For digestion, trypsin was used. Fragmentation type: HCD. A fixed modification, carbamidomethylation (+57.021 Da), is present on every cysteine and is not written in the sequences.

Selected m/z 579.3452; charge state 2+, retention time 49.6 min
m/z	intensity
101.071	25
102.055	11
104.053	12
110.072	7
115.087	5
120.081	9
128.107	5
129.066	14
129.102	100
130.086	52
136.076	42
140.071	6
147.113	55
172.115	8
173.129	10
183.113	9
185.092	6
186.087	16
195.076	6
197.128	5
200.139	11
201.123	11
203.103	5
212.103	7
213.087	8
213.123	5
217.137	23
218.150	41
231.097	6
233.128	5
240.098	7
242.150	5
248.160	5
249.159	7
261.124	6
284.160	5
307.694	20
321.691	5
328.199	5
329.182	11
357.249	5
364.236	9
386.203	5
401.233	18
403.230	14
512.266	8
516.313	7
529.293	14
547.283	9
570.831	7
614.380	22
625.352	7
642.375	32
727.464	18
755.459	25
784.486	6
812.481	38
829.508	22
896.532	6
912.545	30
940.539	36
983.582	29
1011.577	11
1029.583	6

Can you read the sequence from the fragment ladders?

Precursor (2+) at m/z 579.3452: neutral mass 1156.676 Da.

y series, C-terminal end first, starting from the mass of water plus a proton (19.018):
y1 147.113: +128.095 = K
y2 218.150: +71.037 = A
y4 403.230: +185.080 = possibly A + N, or G + Q (order not shown)
y5 516.313: +113.083 = L/I
How far from the last y ion to MH+? 641.37 = an unread stretch

We read the b series from the N-terminus, starting from a proton (1.007):
b? 401.233: +400.226 = an unread stretch
b? 529.293: +128.060 = Q
b? 642.375: +113.082 = L/I
b? 755.459: +113.084 = L/I
b? 812.481: +57.022 = G
b? 940.539: +128.058 = Q
b? 1011.577: +71.038 = A
Remaining mass between the last b ion and MH+ - H2O: 128.10 = K

So far the sequence reads [400.226 Da]QLLGQAK, with masses in place of the unread parts. Leu and Ile weigh the same, so both are written L.

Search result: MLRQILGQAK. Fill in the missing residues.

400.226 Da is MLR, whose residues add up to 400.226.
Peptide mass: 1156.675 Da (calculated).

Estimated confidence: firm, 99%
Peaks accounted for:
imm(Q) 101.071
imm(M) 104.053
y_1-H2O 129.102
y_1-NH3 130.086
y_1 147.113
internal GQ 186.087
y_2-H2O 200.139
y_2-NH3 201.123
a_2 217.137
y_2 218.150
internal QI 242.150
b_5(2+) 321.691
y_3-H2O 328.199
y_3-NH3 329.182
y_4-NH3 386.203
b_3 401.233
y_4 403.230
b_4-NH3 512.266
y_5 516.313
b_4 529.293
p-NH3(2+) 570.831
a_5 614.380
b_5-NH3 625.352
b_5 642.375
a_6 727.464
b_6 755.459
a_7 784.486
b_7 812.481
y_8-NH3 896.532
a_8 912.545
b_8 940.539
a_9 983.582
b_9 1011.577